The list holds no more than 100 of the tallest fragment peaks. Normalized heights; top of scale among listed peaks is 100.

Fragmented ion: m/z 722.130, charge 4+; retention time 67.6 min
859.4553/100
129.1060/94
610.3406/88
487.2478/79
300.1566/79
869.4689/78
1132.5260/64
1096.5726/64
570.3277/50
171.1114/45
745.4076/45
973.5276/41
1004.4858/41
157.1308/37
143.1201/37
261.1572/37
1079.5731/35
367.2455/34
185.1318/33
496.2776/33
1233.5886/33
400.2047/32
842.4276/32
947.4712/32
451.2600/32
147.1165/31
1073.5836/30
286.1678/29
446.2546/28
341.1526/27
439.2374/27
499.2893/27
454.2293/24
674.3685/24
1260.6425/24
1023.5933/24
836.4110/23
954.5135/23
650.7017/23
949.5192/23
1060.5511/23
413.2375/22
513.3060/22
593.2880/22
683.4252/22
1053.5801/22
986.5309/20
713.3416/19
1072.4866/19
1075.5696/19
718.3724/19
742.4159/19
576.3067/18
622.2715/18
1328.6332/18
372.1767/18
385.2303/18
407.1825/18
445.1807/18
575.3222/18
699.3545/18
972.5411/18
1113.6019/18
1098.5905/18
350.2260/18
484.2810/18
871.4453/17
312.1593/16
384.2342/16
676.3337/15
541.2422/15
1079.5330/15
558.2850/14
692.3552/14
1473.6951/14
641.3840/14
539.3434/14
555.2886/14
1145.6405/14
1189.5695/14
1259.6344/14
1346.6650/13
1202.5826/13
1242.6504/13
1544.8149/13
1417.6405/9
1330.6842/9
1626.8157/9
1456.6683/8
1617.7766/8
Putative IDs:
1. VAELAKEAGIALTGAGSSYPLRQDPENK, probability 90%
Mods: none; Elemental formula: C125H205N35O43; Bond coverage: 11 of 27; Protein match: Aspartate aminotransferase (Cgl0240, Q8NTR2); Residues: 370-397; Protein's organism: Corynebacterium glutamicum; Precursor neutral mass: 2884.491 Da; Order taken from the database: V1-A2, K6-G9, I10-A11, L12-S17, P20-D24, P25-E26, N27-K28
Annotated peaks:
487.25  y4
300.16  b3
869.47  b9
1096.57  y9
171.11  b2
143.12  a2
261.16  y2
367.25  int. PLR
413.24  b4
1053.58  b11
1328.63  y11-H2O
575.32  b12-NH3++
484.28  b5
1079.53  y9-NH3
1473.70  y13-NH3
1259.63  y10
1346.67  y11

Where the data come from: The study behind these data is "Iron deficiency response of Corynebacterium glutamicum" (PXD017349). Taxonomy: Corynebacterium glutamicum ATCC 13032. Experimental condition: strain: ATCC 13032; genotype: wild type; material: cells; medium: glucose minimal medium; time: late exponential phase; treatment: regular iron; dose: 36 µM iron. The proteins underwent trypsin digestion. Mass spectrometer used: TripleTOF 6600.